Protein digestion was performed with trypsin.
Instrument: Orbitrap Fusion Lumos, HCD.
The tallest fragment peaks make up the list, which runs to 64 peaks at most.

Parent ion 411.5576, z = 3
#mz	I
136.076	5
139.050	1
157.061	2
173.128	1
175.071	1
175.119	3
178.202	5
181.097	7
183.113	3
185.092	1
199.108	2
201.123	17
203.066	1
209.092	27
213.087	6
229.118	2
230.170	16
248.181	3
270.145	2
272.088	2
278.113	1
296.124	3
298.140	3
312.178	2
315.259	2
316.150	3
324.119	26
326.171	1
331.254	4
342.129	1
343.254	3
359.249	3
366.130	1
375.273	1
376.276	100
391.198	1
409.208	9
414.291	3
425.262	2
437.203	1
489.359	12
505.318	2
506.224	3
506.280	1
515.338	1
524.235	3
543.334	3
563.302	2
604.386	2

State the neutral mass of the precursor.
Taking the proton mass 1.00728 off the m/z and then multiplying by 3 gives 1231.651 Da.

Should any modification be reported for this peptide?
Yes, it has a TMT 6/10/11-plex tag on K9.

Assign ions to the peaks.
y1 376.276, y2 489.359, y3 604.386, b3 342.129, y1-NH3 359.249, b2-H2O 209.092, b3-H2O 324.119, b4-H2O 437.203, b5-H2O 524.235, a2 199.108, int SS-H2O 157.061, int LS-CO 173.128, int SS 175.071, int LS-H2O 183.113, int PD-CO 185.092, int LS 201.123, int SD 203.066, int PD 213.087, int DL 229.118, int DLS-H2O 298.140, int DLS 316.150, int PDL 326.171, intact tag 230.170

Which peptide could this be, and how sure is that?
- EPDLSSDIK(tmt): secure

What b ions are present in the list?
b3.